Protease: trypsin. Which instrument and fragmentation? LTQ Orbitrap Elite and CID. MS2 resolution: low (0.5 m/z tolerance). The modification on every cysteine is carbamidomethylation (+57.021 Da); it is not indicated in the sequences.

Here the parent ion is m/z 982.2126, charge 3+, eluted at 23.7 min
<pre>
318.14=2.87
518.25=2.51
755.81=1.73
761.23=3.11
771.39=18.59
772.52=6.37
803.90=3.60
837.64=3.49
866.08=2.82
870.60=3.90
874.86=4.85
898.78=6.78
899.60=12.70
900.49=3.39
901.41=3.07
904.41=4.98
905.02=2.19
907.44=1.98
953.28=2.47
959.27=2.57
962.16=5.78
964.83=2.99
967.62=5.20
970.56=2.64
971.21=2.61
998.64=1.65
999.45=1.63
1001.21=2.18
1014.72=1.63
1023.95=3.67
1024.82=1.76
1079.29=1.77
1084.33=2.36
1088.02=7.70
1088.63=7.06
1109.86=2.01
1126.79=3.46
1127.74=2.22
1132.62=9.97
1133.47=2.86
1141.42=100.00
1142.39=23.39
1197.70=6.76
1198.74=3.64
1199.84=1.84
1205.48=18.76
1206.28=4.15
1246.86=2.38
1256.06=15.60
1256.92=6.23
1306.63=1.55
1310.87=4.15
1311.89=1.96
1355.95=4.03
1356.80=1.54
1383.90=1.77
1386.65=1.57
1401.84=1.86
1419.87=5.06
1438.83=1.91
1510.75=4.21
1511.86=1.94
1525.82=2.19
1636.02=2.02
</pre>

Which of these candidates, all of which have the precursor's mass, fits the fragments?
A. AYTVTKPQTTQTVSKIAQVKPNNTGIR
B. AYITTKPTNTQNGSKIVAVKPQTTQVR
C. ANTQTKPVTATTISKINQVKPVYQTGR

Choose A, AYTVTKPQTTQTVSKIAQVKPNNTGIR. b and y ion matches: 17 for A, 4 for B and 4 for C.

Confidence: 0.99
Fragment ions: 318.14 b3-H2O, 518.25 b5-H2O, 771.39 y7, 772.52 y7 iso1, 874.86 b16++, 899.60 y8, 900.49 y8 iso1, 998.64 y9, 1023.95 b19++, 1126.79 y10, 1127.74 y10 iso1, 1132.62 y21-NH3++ or y21-H2O++, 1141.42 y21++, 1197.70 y11, 1198.74 y11 iso1, 1205.48 y22++, 1246.86 y23-H2O++, 1256.06 y23++, 1310.87 y12, 1311.89 y12 iso1, 1355.95 y25++, 1419.87 b13, 1438.83 y13, 1525.82 y14